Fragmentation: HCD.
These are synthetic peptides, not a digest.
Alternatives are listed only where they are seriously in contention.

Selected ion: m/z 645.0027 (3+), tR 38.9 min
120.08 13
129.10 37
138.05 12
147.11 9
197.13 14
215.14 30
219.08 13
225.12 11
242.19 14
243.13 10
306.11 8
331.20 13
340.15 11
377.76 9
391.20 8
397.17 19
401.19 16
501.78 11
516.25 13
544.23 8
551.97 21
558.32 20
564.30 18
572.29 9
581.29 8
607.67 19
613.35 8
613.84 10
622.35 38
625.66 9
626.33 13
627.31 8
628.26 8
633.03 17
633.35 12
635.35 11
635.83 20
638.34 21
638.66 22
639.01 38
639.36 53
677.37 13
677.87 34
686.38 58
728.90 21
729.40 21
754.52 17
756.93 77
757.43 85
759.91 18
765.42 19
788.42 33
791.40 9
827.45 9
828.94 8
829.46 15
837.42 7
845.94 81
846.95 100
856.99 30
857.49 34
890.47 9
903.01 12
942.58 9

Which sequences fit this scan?
1) EIDGFQQLDLEKSVPSK [almost certain]

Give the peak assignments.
[(845.94, "y15++"), (686.38, "y12++"), (622.35, "y11++"), (129.10, "y1-H2O"), (677.87, "y12-NH3++"), (788.42, "y14++"), (215.14, "a2"), (558.32, "y10++"), (397.17, "b4-H2O"), (564.30, "y15+++"), (759.91, "y13++"), (677.37, "y12-H2O++"), (331.20, "y3"), (120.08, "Imm-F"), (340.15, "b3-H2O"), (225.12, "b2-H2O"), (501.78, "y9++"), (613.84, "y11-NH3++"), (243.13, "b2"), (147.11, "y1"), (837.42, "y15-NH3++")]